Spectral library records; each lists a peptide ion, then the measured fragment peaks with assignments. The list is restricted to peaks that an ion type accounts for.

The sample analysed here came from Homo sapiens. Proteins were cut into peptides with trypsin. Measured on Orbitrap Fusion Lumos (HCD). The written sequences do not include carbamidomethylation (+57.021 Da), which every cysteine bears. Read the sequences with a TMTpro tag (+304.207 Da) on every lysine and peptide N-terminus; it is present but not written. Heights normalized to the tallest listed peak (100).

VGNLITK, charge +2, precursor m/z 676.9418
[305.214, 40] [cleaved tag] / [376.288, 34] [a1] / [404.283, 85] [b1]
[451.320, 88] [y1] / [461.304, 18] [b2] / [552.368, 100] [y2]
[575.347, 54] [b3] / [660.437, 24] [a4] / [665.452, 50] [y3]
[667.935, 14] [parent-H2O^2] / [668.429, 35] [parent-NH3^2] / [688.431, 88] [b4]
[773.520, 13] [a5] / [778.536, 24] [y4] / [801.515, 89] [b5]
[892.579, 14] [y5] / [902.563, 43] [b6] / [949.600, 83] [y6]
Est. probability: 99%

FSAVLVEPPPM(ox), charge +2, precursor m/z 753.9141
[120.081, 4] [imm. F] / [166.053, 6] [y1] / [167.118, 3] [internal PP-CO]
[195.113, 8] [internal PP] / [199.108, 8] [y2-CH4SO] / [263.106, 47] [y2]
[296.160, 17] [y3-CH4SO] / [305.215, 6] [cleaved tag] / [342.148, 4] [y3-H2O]
[360.159, 83] [y3] / [393.213, 23] [y4-CH4SO] / [424.288, 5] [a1]
[452.284, 15] [b1] / [457.212, 100] [y4] / [539.315, 11] [b2]
[582.358, 5] [a3] / [592.342, 3] [b3-H2O] / [610.353, 32] [b3]
[681.426, 7] [a4] / [709.421, 65] [b4] / [794.510, 4] [a5]
[822.505, 68] [b5] / [893.580, 3] [a6] / [921.573, 34] [b6]
[1022.619, 3] [a7] / [1050.616, 37] [b7]
Est. probability: 99%

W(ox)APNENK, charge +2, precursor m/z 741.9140
[305.214, 31] [cleaved tag] / [451.320, 16] [y1] / [479.294, 6] [a1]
[507.288, 41] [b1] / [550.330, 10] [a2] / [560.315, 6] [b2-H2O]
[565.363, 19] [y2] / [578.326, 45] [b2] / [694.405, 9] [y3]
[732.908, 20] [parent-H2O^2] / [808.448, 7] [y4] / [888.476, 6] [y5-NH3]
[905.501, 100] [y5] / [918.463, 7] [b5] / [976.538, 33] [y6]
[1032.508, 6] [b6]
Est. probability: 90%

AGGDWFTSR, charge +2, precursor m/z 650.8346
[120.081, 10] [imm. F] / [158.092, 5] [y1-NH3] / [159.091, 8] [imm. W]
[175.119, 18] [y1] / [245.124, 6] [y2-NH3] / [262.150, 5] [y2]
[305.214, 7] [cleaved tag] / [346.172, 6] [y3-NH3] / [348.256, 4] [a1]
[376.251, 11] [b1] / [510.267, 5] [y4] / [605.321, 42] [b4]
[641.829, 7] [parent-H2O^2] / [696.346, 100] [y5] / [791.401, 21] [b5]
[925.416, 11] [y8] / [938.469, 9] [b6]
Est. probability: 99%